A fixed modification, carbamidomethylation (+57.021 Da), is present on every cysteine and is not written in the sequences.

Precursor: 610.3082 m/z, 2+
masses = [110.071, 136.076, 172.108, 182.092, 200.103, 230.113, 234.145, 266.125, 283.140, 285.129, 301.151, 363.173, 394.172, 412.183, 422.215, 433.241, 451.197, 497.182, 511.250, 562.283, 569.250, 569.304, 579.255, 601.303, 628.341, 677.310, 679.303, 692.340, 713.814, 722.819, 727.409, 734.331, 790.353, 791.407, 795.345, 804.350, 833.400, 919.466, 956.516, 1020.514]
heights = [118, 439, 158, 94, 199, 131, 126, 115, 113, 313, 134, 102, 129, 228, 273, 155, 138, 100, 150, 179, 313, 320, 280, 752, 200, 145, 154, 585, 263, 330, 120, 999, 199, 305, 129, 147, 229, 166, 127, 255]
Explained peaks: 451.197 is y3 | 579.255 is y4 | 692.340 is y5 | 791.407 is y6 | 919.466 is y7 | 1020.514 is y8 | 200.103 is b2 | 301.151 is b3 | 628.341 is y5-CH4SO | 727.409 is y6-CH4SO | 956.516 is y8-CH4SO | 182.092 is b2-H2O | 283.140 is b3-H2O | 412.183 is b4-NH3 | 511.250 is b5-NH3 | 172.108 is a2 | 601.303 is parent-H2O^2
ID: QATQVLQEM(ox)R
Conf.: high
Also possible: nothing close
Matched intensity: 43%; From protein: Pleckstrin homology domain-containing family O member 2 (PLEKHO2, Q8TD55); Position in protein: 453-462; Species: Homo sapiens

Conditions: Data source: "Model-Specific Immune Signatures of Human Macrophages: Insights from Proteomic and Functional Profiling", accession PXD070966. The analysed material came from Homo sapiens. Conditions of this sample: material: PBMC-derived macrophages; treatment: IFN-gamma; dose: 10 ng/mL; time: 48 h; medium: RPMI-1640 with 5% human serum and M-CSF. Enzyme: trypsin. MS instrument: Orbitrap Exploris 480 | fragmentation: HCD.